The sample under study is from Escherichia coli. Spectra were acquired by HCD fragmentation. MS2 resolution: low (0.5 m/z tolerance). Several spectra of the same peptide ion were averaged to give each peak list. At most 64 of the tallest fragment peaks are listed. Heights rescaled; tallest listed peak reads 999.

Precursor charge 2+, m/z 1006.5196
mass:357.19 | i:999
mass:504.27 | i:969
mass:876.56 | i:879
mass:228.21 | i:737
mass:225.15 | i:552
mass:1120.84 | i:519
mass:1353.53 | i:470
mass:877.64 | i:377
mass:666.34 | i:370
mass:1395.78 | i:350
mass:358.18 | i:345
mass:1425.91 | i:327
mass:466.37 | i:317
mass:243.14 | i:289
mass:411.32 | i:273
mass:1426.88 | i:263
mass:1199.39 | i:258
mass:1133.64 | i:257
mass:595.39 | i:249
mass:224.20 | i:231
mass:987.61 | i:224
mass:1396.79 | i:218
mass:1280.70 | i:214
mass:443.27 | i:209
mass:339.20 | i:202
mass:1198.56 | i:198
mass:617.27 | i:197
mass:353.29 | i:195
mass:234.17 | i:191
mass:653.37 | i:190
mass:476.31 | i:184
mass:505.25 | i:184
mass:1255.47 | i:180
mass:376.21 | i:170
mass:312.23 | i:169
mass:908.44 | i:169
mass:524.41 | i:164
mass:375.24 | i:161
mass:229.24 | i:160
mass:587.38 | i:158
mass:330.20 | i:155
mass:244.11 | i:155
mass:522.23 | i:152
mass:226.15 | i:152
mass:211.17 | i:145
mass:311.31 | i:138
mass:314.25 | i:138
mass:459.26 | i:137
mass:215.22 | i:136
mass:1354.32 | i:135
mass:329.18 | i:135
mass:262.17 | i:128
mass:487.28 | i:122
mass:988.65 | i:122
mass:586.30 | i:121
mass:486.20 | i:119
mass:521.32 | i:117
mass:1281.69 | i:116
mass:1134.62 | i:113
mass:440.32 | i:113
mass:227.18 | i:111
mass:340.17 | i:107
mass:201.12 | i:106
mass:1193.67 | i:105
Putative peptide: [Acetyl]-SLNFLDFEQPIAEL[Label:13C(6)]EAK
How sure: very high, 99%
PTMs: acetylation on the N-terminus and a heavy SILAC label on L14
Calculated monoisotopic mass: 2011.0246 Da
Intensity explained: 54%
Bond coverage: 10 of 16
From protein: Acetyl-coenzyme A carboxylase carboxyl transferase subunit alpha (accA, P0ABD5)
Protein's organism: Escherichia coli
Order not fixed by the main ion series: S1-L2, E8-Q9, P10-I11, L14-K17
Peak identities:
m/z 201.12: y2-NH3
m/z 215.22: a2
m/z 225.15: b2-H2O
m/z 243.14: b2
m/z 329.18: a3 or y3-H2O
m/z 330.20: y3-NH3
m/z 339.20: b3-H2O
m/z 357.19: b3
m/z 358.18: b3 M+1
m/z 466.37: y4
m/z 476.31: a4
m/z 486.20: b4-H2O
m/z 487.28: b4-NH3
m/z 504.27: b4
m/z 505.25: b4 M+1
m/z 595.39: y5
m/z 617.27: b5
m/z 666.34: y6
m/z 876.56: y8
m/z 877.64: y8 M+1
m/z 987.61: y9-NH3
m/z 988.65: y9-NH3 M+1
m/z 1133.64: y10
m/z 1134.62: y10 M+1
m/z 1280.70: y11
m/z 1281.69: y11 M+1
m/z 1395.78: y12
m/z 1396.79: y12 M+1